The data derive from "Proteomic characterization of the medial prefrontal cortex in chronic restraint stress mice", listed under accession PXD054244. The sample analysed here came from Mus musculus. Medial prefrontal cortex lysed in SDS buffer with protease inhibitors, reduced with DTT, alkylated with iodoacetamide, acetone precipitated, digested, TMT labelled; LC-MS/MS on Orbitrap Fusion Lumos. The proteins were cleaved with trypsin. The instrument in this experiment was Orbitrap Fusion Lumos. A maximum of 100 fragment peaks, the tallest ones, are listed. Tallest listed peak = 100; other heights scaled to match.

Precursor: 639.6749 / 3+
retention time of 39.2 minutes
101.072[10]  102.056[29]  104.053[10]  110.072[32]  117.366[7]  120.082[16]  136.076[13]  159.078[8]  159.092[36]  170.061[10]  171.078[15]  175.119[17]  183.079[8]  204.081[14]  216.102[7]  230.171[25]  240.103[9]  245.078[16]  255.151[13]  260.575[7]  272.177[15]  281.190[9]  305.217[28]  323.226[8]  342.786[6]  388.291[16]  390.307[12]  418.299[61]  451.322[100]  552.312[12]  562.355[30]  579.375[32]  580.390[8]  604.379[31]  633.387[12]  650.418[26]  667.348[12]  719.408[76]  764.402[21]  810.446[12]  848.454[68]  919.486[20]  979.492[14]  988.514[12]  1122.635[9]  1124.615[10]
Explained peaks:
451.322 y1
579.375 y2
650.418 y3
810.446 y4
418.299 b1
604.379 b2
719.408 b3
848.454 b4
919.486 b5
562.355 y2-NH3
633.387 y3-NH3
988.514 b6-H2O
390.307 a1
159.078 int AS
245.078 int DE
101.072 imm Q
102.056 imm E
159.092 imm W
305.217 tag ion
Proposed peptide: [TMTpro]-LWDEASTC[Carbamidomethyl]AQK[TMTpro]
Probability: 99%
Mods: a TMTpro tag on the N-terminus, carbamidomethylation on C8 and a TMTpro tag on K11
Formula: C71[13C]14H135N17[15N]4O26S
Monoisotopic mass: 1915.9959 Da
Intensity explained: 64%
Backbone bonds with an ion: 9 of 10
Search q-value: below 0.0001
From protein: Cell division cycle protein 23 homolog (Cdc23, Q8BGZ4)
Neutral mass: 1916.003 Da
Residues the ladder does not order: S6-T7